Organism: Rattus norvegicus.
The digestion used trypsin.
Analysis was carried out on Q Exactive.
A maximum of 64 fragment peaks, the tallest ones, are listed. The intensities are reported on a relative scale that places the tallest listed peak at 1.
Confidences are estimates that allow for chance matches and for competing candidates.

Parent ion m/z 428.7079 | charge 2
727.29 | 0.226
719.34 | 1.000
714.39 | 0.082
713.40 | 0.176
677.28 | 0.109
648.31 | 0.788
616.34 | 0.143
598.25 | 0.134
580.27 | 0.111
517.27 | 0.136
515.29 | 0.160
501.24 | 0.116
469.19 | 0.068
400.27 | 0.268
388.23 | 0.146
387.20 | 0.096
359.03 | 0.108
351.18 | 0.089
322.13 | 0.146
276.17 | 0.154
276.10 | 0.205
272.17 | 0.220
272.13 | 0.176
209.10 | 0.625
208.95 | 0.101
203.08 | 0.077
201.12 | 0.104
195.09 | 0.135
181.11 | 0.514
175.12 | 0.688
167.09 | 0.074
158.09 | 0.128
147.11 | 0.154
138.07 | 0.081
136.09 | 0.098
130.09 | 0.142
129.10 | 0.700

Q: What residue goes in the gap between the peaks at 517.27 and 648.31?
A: Here the gap is 131.04, a match for methionine (M) with its residue mass of 131.04.

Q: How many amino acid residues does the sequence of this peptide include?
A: It has 7 residues.

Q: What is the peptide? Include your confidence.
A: HAMEVNR, probability 99%

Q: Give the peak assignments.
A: 175.12 y1 +R | 388.23 y3 +VN | 517.27 y4 +E | 648.31 y5 +M | 719.34 y6 +A | 209.10 b2 +HA | 469.19 b4 +ME | 158.09 y1-NH3 | 272.13 y2-NH3 | 351.18 y6-H2O(2+) | 322.13 b3-H2O | 181.11 a2 | 203.08 internal AM

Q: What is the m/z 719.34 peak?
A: The annotation at m/z 719.34 is y6, which stands for the last 6 residues (AMEVNR), charge 1+.

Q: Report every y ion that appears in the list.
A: y1, y3, y4, y5 and y6.